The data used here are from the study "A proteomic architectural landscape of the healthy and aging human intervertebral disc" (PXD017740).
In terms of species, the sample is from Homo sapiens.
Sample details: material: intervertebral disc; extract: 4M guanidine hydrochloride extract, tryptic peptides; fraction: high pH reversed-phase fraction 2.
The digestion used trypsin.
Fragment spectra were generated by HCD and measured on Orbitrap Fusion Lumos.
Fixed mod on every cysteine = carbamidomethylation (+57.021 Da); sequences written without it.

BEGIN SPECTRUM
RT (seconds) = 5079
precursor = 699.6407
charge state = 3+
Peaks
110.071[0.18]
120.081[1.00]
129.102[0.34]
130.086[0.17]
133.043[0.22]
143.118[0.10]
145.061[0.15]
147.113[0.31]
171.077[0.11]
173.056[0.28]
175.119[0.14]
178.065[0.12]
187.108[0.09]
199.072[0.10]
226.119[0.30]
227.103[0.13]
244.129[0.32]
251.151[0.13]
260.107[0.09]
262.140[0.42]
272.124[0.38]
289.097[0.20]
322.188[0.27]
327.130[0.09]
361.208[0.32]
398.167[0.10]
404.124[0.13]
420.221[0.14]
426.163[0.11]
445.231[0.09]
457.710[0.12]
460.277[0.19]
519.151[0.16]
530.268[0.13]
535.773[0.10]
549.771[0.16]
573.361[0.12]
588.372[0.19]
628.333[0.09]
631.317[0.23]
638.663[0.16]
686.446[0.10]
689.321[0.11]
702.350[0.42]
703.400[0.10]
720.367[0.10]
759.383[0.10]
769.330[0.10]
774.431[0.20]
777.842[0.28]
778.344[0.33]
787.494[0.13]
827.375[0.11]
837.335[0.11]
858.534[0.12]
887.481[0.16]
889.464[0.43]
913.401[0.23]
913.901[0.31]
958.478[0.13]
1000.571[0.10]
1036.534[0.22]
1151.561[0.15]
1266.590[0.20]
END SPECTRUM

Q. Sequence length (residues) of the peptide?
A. 19 residues in total.

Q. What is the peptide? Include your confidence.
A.
- DGVGDVCQDDFDADKVVDK (99%)

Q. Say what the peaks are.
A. 120.081 imm. F, 129.102 y_1-H2O, 130.086 y_1-NH3, 133.043 imm. C(cam), 145.061 a_2, 147.113 y_1, 173.056 b_2, 244.129 a_3, 260.107 internal-VC, 262.140 y_2, 272.124 b_3, 289.097 internal-CQ, 361.208 y_3, 404.124 internal-CQD, 426.163 b_5-H2O, 445.231 y_8++, 460.277 y_4, 519.151 internal-CQDD, 588.372 y_5, 703.400 y_6, 769.330 y_13-NH3++, 774.431 y_7, 777.842 y_13++, 778.344 y_13++ isotope, 827.375 y_14++, 889.464 y_8, 913.401 y_16++, 913.901 y_16++ isotope, 1036.534 y_9, 1151.561 y_10, 1266.590 y_11

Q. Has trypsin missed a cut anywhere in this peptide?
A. The chain stayed uncut after K15, which makes 1.

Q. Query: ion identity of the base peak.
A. What appears at m/z 120.081 is imm. F, namely the immonium ion of phenylalanine.

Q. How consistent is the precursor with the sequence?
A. The error is -0.1 ppm relative to the theoretical m/z of 699.6408.

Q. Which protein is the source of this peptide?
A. Cartilage oligomeric matrix protein (COMP, P49747), residues 498 to 516.